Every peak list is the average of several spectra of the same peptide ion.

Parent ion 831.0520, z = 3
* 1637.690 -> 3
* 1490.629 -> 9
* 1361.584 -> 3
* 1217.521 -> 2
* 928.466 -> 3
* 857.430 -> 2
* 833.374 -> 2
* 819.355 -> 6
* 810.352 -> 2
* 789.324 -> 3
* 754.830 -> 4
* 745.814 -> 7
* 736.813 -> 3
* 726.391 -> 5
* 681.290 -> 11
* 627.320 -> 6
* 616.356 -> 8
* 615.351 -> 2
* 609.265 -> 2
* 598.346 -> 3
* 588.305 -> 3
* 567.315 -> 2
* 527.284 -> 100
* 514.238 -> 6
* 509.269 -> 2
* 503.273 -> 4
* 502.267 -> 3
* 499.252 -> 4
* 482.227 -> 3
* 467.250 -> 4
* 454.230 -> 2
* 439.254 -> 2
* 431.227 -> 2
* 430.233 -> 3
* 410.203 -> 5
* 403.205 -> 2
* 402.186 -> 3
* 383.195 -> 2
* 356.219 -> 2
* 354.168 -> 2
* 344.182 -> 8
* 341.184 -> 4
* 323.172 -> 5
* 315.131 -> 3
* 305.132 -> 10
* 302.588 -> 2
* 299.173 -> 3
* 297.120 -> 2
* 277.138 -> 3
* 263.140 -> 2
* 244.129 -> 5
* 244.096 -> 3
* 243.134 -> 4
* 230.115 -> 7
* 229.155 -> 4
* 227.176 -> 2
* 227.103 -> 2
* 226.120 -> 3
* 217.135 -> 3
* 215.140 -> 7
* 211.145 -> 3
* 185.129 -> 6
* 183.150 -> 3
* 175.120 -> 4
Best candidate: ALENALLEFPGC[+305.0682]AMVISHDR (prob. 99%)
Mods: glutathionylation on C12 | Molecular formula: C105H167N29O35S3 | Explained intensity: 24% | Backbone bonds with an ion: 10 of 19 | From protein: Energy-dependent translational throttle protein EttA (ettA, P0A9W3) | Location: 482-501 | Species: Escherichia coli
Interpreted peaks: y1 at 175.120 | b2 at 185.129 | internal-ENA-H2O at 297.120 | internal-NAL at 299.173 | internal-ENA at 315.131 | internal-LLE at 356.219 | b4-H2O at 410.203 | internal-MVIS at 431.227 | b5-NH3 at 482.227 | b5 at 499.252 | y4 at 514.238 | y5 at 627.320 | y6 at 726.391 | y11-H2O²⁺ at 736.813 | y11²⁺ at 745.814 | y12²⁺ at 819.355 | y7 at 857.430 | y8 at 928.466 | y11 at 1490.629 | y12 at 1637.690

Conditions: Sampled organism(s): Escherichia coli. The fragments were produced by HCD.